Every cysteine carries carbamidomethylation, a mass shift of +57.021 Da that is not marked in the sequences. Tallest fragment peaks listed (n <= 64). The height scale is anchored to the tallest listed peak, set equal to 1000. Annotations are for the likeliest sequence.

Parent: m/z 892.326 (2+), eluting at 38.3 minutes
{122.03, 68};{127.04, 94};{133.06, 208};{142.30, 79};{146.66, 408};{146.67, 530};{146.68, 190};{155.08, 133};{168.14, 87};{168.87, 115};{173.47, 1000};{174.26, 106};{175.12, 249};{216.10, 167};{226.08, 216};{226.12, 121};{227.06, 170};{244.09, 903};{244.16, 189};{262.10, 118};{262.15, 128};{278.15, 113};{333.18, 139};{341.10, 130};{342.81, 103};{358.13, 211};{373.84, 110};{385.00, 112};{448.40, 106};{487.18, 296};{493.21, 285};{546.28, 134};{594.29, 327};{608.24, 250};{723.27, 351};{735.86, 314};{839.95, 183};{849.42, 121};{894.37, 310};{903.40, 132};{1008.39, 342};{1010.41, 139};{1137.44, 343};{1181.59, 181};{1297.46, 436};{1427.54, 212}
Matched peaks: 244.09 b2, 1297.46 y11, 723.27 y6, 1137.44 y10, 1008.39 y9, 487.18 b4, 493.21 y4, 608.24 y5, 175.12 y1, 226.08 b2-H2O, 358.13 b3, 227.06 b2-NH3, 216.10 a2, 333.18 y3, 341.10 b3-NH3, 262.15 y2
Sequence: DQNECEDGLDDCASR, 99%
Formula: C65H102N22O33S2
Calculated mass: 1782.6421 Da
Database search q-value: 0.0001
Protein's organism: Labeo rohita
Observed mass: 1782.637 Da

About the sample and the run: Species sampled: Labeo rohita. Proteomic comparison of intestine tissue of Labeo rohita (rohu) infected with Aeromonas hydrophila versus PBS-injected controls, sampled 48 hours after challenge. Label-free discovery proteomics on four pooled samples per group, with targeted SRM validation. The sample: material: intestine tissue; treatment: vehicle (PBS injection); time: 48 hours post infection. Digestion of the proteins employed trypsin. Mass spectrometer: Orbitrap Fusion. Fragmentation method: HCD.